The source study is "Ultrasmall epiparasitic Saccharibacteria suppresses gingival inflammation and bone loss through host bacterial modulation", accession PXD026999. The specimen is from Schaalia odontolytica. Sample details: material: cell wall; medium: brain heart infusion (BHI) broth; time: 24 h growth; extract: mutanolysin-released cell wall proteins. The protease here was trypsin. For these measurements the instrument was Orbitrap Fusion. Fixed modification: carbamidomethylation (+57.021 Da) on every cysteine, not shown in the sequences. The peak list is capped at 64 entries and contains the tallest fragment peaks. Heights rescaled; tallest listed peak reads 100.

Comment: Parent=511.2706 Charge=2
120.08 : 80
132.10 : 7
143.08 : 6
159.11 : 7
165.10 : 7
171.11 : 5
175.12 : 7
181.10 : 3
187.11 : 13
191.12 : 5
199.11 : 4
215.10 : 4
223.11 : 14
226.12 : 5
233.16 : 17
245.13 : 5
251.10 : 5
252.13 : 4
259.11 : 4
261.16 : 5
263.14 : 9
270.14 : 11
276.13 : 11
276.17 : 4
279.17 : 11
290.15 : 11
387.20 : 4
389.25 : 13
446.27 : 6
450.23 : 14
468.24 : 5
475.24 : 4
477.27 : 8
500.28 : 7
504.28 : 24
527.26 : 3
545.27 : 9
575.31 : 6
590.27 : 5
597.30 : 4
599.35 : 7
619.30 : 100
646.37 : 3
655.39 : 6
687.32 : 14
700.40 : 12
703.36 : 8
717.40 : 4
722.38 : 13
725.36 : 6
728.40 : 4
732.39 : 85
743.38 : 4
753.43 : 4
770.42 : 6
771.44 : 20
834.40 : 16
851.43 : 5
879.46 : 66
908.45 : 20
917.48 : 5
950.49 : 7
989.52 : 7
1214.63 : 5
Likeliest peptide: AAFLDDITR, very high
PTMs: none | Elemental formula: C45H72N12O15 | Calculated mass: 1020.5240 Da | Precursor error: +2.6 ppm | Intensity explained: 53% | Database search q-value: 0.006 | Measured neutral mass: 1020.527 Da
Annotation: 120.08 = imm(F) | 143.08 = b2 | 175.12 = y1 | 233.16 = FL-CO internal | 261.16 = FL internal | 276.17 = y2 | 290.15 = b3 | 389.25 = y3 | 504.28 = y4 | 619.30 = y5 | 732.39 = y6 | 879.46 = y7 | 950.49 = y8